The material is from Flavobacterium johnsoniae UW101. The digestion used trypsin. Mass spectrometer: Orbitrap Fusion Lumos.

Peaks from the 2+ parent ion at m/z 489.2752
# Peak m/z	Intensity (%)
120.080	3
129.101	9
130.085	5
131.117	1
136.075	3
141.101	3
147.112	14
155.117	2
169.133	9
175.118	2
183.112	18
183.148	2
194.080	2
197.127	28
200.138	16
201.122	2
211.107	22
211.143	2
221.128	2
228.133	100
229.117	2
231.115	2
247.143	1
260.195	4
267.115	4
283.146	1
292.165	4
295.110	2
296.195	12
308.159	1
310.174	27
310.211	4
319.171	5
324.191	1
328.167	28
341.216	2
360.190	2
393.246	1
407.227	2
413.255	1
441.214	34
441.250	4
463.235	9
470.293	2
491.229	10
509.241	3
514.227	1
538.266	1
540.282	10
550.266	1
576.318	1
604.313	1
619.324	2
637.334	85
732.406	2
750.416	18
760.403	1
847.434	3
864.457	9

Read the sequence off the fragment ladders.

The precursor, m/z 489.2752 with charge state 2+, has neutral mass 976.536 Da.

y ladder from the C-terminus, baseline water + proton = 19.018:
y1 147.112: +128.094 = K
y2 310.174: +163.062 = Y
y3 441.214: +131.040 = M
y4 540.282: +99.068 = V
y5 637.334: +97.052 = P
y6 750.416: +113.082 = L/I
y7 864.457: +114.041 = N
From the end of the y ladder to the whole peptide (MH+): 113.09 = L/I

Stepping through the b ions from the N-terminus, beginning from a proton (1.007):
b2 228.133: +227.126 = a gap consistent with A + R, or L/I + N, or Q + V
b3 341.216: +113.083 = L/I

The matched sequence, LNIPVMYK, has a theoretical mass of 976.542 Da. The mass differences alone cannot distinguish L from I.

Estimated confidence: 0.99
Peak identities: 129.101 = y1-H2O; 130.085 = y1-NH3; 136.075 = imm Y; 147.112 = y1; 169.133 = internal-PV-CO; 183.148 = internal-IP-CO; 197.127 = internal-PV; 200.138 = a2; 211.107 = b2-NH3; 211.143 = internal-IP; 228.133 = b2; 231.115 = internal-VM; 267.115 = internal-MY-CO; 292.165 = y2-H2O; 295.110 = internal-MY; 310.174 = y2; 310.211 = internal-IPV; 319.171 = y5(2+); 324.191 = b3-NH3; 328.167 = internal-PVM; 341.216 = b3; 441.214 = y3; 441.250 = internal-IPVM; 491.229 = internal-PVMY; 540.282 = y4; 637.334 = y5; 750.416 = y6; 847.434 = y7-NH3; 864.457 = y7